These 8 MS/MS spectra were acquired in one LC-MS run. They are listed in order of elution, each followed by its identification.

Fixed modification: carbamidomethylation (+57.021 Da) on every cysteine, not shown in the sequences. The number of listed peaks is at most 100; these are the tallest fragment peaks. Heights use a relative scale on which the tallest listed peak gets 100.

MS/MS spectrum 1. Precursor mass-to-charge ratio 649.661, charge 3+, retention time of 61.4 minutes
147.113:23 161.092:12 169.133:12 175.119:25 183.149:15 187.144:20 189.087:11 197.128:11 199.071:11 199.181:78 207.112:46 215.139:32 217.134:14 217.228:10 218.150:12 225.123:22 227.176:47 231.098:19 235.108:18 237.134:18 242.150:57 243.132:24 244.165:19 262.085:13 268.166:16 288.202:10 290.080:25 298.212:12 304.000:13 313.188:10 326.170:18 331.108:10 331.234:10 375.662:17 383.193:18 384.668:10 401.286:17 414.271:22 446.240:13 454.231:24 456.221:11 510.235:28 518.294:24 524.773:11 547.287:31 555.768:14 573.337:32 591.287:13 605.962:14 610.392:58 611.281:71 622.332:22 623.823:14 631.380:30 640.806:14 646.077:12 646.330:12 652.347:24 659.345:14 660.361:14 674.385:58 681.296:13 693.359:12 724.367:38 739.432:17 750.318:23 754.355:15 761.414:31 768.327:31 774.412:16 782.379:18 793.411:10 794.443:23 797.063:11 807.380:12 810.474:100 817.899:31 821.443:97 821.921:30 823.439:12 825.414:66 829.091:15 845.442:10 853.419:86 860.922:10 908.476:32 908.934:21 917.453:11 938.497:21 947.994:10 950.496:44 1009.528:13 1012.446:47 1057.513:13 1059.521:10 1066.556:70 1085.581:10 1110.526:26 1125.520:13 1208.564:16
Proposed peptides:
1. LQAADMAPSREAEM[+15.9949]VLAK, 0.90
Fragment annotation:
ion	m/z
y16++	853.419
b2	242.150
y15++	817.899
y1	147.113
b2-NH3	225.123
y17-NH3++	908.934
y14++	782.379
y12++	659.345
y11++	623.823
y2	218.150
y17++	917.453
b3	313.188
y3	331.234
Likely co-fragmented peptide: VHSENNSPFLTITSM[+15.9949]TR, charge 3, m/z 650.65; its peaks: y1 175.119, b2 237.134, y4 510.235, y5 611.281, b6 681.296, y6 724.367, b7 768.327, y7 825.414, y8 938.497, b9 1012.446

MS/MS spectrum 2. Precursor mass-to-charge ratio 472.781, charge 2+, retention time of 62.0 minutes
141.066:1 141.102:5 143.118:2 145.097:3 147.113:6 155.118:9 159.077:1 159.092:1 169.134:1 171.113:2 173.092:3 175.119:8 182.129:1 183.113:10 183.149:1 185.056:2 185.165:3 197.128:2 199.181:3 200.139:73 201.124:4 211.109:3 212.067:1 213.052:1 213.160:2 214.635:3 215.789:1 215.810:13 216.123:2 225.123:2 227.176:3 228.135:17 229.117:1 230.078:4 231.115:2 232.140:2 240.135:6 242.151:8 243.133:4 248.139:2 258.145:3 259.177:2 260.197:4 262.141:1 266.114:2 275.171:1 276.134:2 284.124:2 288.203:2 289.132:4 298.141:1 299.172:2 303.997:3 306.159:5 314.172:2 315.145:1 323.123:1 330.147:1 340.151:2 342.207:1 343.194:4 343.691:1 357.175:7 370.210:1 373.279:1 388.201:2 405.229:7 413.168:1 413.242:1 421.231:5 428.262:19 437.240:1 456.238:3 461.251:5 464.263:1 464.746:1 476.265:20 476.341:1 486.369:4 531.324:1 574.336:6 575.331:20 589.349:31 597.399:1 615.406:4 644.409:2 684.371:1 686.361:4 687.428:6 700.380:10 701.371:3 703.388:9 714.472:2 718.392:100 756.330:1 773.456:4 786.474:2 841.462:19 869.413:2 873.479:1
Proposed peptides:
1. GTVLIWQK, 0.90
Fragment annotation:
ion	m/z
y4	574.336
y1	147.113
b3-H2O	240.135
y3	461.251
b3	258.145
y2	275.171
b2-H2O	141.066
imm W	159.092
b2	159.077
Likely co-fragmented peptide: NIELAVMR, charge 2, m/z 473.26; its peaks: y1 175.119, b2 228.135, y2 306.159, b3 357.175, y3 405.229, y4 476.265, y5 589.349, y6 718.392

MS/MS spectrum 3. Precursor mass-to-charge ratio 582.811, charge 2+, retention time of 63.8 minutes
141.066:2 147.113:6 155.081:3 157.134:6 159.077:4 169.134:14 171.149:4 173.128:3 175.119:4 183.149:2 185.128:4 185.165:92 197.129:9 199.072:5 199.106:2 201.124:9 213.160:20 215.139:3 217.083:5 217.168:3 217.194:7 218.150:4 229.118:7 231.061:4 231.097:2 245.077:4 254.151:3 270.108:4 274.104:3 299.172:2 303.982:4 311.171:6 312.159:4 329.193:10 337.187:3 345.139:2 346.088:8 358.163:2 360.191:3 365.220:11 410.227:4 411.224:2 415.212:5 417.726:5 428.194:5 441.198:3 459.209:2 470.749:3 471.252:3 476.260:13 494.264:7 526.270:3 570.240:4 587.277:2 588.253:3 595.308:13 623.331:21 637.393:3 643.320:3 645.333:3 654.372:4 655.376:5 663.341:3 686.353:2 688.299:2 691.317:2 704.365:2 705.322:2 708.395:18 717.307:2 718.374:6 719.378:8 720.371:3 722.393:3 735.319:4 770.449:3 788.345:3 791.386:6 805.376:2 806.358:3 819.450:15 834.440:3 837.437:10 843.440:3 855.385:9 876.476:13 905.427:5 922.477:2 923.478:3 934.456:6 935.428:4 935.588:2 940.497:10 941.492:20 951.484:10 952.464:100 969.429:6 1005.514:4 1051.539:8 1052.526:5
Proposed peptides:
1. IVM[+15.9949]KWRCR, 0.85
Fragment annotation:
ion	m/z
y6	952.464
a2	185.165
b2	213.160
y7	1051.539
y1	175.119
y6-NH3	935.428
b3	360.191
y7++	526.270
Likely co-fragmented peptide: LAGGYENVPTVDIHMK, charge 3, m/z 581.96; its peaks: y1 147.113, b2 185.128, b4 299.172, y3 415.212, b7 705.322, y7 843.440, y8 940.497

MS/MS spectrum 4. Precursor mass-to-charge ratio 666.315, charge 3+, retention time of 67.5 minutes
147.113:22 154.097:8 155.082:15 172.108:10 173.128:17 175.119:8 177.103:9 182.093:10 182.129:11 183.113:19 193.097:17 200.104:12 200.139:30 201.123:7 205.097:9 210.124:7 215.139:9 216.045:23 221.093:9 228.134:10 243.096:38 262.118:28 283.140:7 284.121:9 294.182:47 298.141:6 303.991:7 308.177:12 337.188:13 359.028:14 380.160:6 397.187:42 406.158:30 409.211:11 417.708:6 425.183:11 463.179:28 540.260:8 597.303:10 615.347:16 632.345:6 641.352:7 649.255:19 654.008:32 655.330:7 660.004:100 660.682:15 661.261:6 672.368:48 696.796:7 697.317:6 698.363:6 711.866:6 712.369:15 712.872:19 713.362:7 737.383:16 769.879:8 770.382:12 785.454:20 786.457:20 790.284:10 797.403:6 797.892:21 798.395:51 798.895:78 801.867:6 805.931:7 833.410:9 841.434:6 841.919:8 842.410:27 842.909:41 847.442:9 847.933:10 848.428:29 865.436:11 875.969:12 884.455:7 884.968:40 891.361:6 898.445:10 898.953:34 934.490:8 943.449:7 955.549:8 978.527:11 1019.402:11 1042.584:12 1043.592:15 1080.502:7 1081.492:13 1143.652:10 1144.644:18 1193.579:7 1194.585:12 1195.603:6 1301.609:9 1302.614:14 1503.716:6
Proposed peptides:
1. ERDEMETQLQSLQFDK, 0.90
Fragment annotation:
ion	m/z
y13++	798.895
y7-NH3	848.428
y1	147.113
y6	737.383
b8	1019.402
y8	978.527
y3	409.211
y7	865.436
y7-H2O	847.442
b7	891.361
b5	661.261
y5-H2O	632.345

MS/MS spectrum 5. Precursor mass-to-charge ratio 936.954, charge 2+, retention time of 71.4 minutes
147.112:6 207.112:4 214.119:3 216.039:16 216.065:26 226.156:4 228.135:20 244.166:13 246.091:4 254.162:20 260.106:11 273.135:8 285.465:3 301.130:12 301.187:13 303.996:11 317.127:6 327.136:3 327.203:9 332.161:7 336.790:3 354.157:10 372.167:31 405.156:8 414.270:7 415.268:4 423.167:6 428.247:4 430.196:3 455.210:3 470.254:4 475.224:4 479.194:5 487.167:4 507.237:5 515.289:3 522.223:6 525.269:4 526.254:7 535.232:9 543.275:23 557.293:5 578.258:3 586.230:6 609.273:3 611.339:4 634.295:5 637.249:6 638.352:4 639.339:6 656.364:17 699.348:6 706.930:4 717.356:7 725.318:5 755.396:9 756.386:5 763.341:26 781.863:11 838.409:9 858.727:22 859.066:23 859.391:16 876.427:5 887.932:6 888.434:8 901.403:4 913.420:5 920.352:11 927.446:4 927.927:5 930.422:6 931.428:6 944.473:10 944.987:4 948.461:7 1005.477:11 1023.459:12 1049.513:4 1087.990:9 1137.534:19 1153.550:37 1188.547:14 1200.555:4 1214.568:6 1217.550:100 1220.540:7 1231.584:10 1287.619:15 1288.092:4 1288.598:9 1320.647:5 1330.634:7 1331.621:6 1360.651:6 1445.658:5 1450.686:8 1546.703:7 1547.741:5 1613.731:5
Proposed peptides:
1. INVTDIPDELPESQM[+15.9949]R, 0.99
Fragment annotation:
ion	m/z
y10	1217.550
y10-CH4SO	1153.550
y6	763.341
b5	543.275
b2	228.135
b6	656.364
y7-NH3	859.391
y8	1005.477
b3	327.203
b5-NH3	526.254
y13	1546.703
y11	1330.634
y6-CH4SO	699.348
b6-NH3	639.339
y12	1445.658
y7	876.427
b6-H2O	638.352
b5-H2O	525.269
b4	428.247
y10++	609.273
int(NVTD)	430.196

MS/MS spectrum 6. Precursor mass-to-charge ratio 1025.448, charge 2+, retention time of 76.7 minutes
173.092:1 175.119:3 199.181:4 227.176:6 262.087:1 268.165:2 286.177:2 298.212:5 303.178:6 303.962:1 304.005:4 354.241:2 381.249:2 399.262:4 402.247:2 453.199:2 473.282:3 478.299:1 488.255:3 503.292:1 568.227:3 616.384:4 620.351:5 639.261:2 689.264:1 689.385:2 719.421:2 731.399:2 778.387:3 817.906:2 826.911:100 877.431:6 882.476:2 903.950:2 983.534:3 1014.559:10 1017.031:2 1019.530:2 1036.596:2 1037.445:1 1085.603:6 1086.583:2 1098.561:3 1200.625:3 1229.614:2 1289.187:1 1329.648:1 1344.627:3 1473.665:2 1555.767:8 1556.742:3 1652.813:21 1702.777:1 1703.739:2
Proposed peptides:
1. VTM[+15.9949]NDEDMDTYVFAVGAR, 0.90
Fragment annotation:
ion	m/z
y3	303.178
y6	620.351
y10	1098.561
y9	983.534
y12	1344.627
y1	175.119
y5	473.282
y13	1473.665
y4	402.247
y11	1229.614
y8	882.476
y7	719.421
Likely co-fragmented peptide: ILATPPEEDAPSVDITNIR, charge 2, m/z 1026.04; its peaks: b2 227.176, b3 298.212, b4 399.262, y4 503.292, y9 1014.559, y10 1085.603, y11 1200.625, y14 1555.767, y15 1652.813

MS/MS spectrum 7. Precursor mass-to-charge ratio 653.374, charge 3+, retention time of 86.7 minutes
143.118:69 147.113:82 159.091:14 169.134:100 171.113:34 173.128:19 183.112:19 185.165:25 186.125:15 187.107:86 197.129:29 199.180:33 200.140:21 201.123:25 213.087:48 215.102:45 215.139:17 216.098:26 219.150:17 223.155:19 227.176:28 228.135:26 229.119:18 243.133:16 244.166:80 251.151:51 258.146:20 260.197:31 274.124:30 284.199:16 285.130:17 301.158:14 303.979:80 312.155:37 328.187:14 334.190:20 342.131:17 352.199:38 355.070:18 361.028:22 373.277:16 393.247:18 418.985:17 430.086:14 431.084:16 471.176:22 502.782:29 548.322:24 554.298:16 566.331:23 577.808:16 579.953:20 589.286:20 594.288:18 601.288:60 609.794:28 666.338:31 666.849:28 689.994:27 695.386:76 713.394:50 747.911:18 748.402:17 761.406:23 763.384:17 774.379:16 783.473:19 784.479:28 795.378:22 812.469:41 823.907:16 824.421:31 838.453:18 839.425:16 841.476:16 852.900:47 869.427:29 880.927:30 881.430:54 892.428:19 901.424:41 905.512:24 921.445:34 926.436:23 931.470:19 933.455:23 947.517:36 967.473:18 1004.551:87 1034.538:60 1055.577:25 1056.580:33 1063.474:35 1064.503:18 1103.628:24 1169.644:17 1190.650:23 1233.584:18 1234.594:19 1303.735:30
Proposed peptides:
1. GLINTGVLSVGPDQHLLPK, 0.99
Fragment annotation:
ion	m/z
y9	1004.551
y1	147.113
y2	244.166
a2	143.118
y8	947.517
b2	171.113
y12	1303.735
y9++	502.782
y10	1103.628
y11	1190.650
b9-NH3	838.453
b3	284.199
Likely co-fragmented peptide: TIHLTFVPDEEIGGHQGM[+15.9949]ELFVK, charge 4, m/z 654.08; its peaks: b2 215.139, b3 352.199, y3 393.247, b5 566.331, b7 812.469

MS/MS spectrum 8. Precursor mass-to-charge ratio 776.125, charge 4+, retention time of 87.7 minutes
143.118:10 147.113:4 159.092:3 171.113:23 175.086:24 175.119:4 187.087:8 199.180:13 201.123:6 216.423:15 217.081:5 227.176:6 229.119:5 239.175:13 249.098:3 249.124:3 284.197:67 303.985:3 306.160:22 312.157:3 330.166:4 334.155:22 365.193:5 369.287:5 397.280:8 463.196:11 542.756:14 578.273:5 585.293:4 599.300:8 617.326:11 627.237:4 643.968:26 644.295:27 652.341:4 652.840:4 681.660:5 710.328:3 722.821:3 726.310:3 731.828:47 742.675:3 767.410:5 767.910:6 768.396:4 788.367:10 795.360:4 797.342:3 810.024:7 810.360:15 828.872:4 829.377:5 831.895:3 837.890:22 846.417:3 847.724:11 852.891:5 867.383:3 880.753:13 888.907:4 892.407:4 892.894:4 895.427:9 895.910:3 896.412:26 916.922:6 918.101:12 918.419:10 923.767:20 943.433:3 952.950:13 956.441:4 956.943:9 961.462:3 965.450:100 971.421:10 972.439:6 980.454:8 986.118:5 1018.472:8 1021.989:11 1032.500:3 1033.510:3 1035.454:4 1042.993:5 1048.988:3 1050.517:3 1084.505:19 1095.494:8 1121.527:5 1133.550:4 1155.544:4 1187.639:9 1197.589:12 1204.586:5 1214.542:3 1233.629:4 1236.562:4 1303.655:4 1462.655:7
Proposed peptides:
1. DQSSHYGPVLLISELPEDGCTEEEIRK, 0.90
Fragment annotation:
ion	m/z
y12++	731.828
y15++	896.412
b10	1084.505
b10++	542.756
y16++	952.950
b11	1197.589
y13++	788.367
b9	971.421
b11++	599.300
y12	1462.655
y14++	852.891
y9	1121.527
y1	147.113
y10	1236.562
a9	943.433
y12-H2O++	722.821
b22++	1214.542

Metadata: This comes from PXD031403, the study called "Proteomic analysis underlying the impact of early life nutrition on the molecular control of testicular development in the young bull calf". Species of origin: Bos taurus. The sample: material: testes parenchyma. Enzymatic digestion was performed using trypsin. Instrument = Q Exactive; fragmentation = HCD.